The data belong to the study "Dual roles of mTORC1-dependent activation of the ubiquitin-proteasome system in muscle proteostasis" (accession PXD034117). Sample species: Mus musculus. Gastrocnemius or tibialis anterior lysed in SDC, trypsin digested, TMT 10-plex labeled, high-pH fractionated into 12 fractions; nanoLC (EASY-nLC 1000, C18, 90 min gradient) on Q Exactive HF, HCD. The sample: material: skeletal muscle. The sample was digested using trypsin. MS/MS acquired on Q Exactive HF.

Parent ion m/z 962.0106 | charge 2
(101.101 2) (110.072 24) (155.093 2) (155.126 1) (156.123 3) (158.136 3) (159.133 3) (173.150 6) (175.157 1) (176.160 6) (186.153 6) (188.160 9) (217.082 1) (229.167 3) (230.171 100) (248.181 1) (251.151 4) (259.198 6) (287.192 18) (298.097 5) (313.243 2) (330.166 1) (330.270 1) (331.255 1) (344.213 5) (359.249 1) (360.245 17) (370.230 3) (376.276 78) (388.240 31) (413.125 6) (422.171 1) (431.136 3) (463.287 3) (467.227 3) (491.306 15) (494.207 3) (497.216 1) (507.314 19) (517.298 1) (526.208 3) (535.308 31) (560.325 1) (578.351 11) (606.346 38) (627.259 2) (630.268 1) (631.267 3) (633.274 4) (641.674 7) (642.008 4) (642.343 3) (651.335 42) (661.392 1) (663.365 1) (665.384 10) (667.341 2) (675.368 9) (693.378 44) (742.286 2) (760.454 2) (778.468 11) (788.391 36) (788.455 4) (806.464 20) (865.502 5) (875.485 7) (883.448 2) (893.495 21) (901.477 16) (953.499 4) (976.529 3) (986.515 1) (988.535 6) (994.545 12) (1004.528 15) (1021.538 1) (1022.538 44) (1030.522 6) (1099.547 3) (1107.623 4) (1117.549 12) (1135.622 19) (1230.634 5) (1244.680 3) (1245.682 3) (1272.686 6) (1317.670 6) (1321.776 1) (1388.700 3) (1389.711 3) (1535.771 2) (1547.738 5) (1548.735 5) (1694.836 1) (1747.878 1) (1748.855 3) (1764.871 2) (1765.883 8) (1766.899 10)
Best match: [TMT6plex]-GTFASLSELHC[Carbamidomethyl]DK[TMT6plex]
Assignment confidence: almost certain, 99%
PTMs: a TMT 6/10/11-plex tag on the N-terminus, carbamidomethylation on C11 and a TMT 6/10/11-plex tag on K13
Molecular formula: C78[13C]8H137N19[15N]2O26S
Precursor mass error: +4.8 ppm
Share of listed intensity explained: 85%
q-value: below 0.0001
Peak annotations:
* 230.17 = whole tag
* 376.28 = y1+
* 1022.54 = b8+
* 693.38 = b5+
* 651.34 = y3+
* 606.35 = b4+
* 788.39 = y4+
* 388.24 = b2+
* 535.31 = b3+
* 110.07 = imm. H
* 893.50 = b7+
* 806.46 = b6+
* 507.31 = a3+
* 1135.62 = b9+
* 287.19 = b1+
* 360.25 = a2+
* 901.48 = y5+
* 491.31 = y2+
* 1004.53 = b8-H2O+
* 1117.55 = y7+
* 994.55 = a8+
* 778.47 = a6+
* 578.35 = a4+
* 665.38 = a5+
* 675.37 = b5-H2O+
* 875.49 = b7-H2O+
* 1317.67 = y9+
* 1272.69 = b10+
* 413.13 = int. HC[Carbamidomethyl]D
* 259.20 = a1+
* 1030.52 = y6+
* 298.10 = int. HC[Carbamidomethyl]
* 1548.74 = b12+ M+1
* 1230.63 = y8+
* 1547.74 = b12+
* 865.50 = a7+
* 251.15 = int. LH
* 1107.62 = a9+
* 788.46 = b6-H2O+
* 953.50 = precursor-NH3++
* 1245.68 = a10+ M+1
* 1244.68 = a10+
* 1389.71 = y10+ M+1
* 370.23 = b2-H2O+
* 1388.70 = y10+
* 467.23 = int. SELH
* 526.21 = int. LHC[Carbamidomethyl]D
* 1099.55 = y7-H2O+
* 1535.77 = y11+
* 359.25 = y1-NH3+
* 517.30 = b3-H2O+
* 217.08 = int. SE
* 330.17 = int. LSE